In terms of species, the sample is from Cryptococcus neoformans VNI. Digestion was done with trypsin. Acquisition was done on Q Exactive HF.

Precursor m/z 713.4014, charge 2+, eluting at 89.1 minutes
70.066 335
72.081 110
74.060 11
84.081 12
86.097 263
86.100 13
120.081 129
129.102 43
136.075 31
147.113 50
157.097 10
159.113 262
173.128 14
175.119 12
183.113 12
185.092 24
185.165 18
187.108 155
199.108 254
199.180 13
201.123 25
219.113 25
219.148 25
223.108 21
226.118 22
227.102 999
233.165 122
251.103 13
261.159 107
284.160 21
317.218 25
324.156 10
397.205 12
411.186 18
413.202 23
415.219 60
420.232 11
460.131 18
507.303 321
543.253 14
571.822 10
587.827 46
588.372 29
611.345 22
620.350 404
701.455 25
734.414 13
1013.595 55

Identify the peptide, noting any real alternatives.
SVPEPSGALSLAGLK - 99%

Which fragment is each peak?
70.066 imm. P
72.081 imm. V
84.081 imm. K-NH3
86.097 imm. L/I
129.102 y1-H2O
147.113 y1
157.097 int(PS-CO)
159.113 a2
173.128 int(LS-CO)
183.113 int(LS-H2O)
185.092 int(PS)
187.108 b2
199.108 int(PE-CO)
201.123 int(LS)
227.102 int(PE)
284.160 b3
317.218 y3
324.156 int(PEP)
411.186 int(PEPS)
413.202 b4
507.303 y11^2
571.822 y12^2
588.372 y6
611.345 y13-H2O^2
620.350 y13^2
701.455 y7
1013.595 y11

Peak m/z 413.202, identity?
At m/z 413.202: b4, corresponding to the first 4 residues (SVPE), charge 1+.

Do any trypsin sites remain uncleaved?
Count: 0.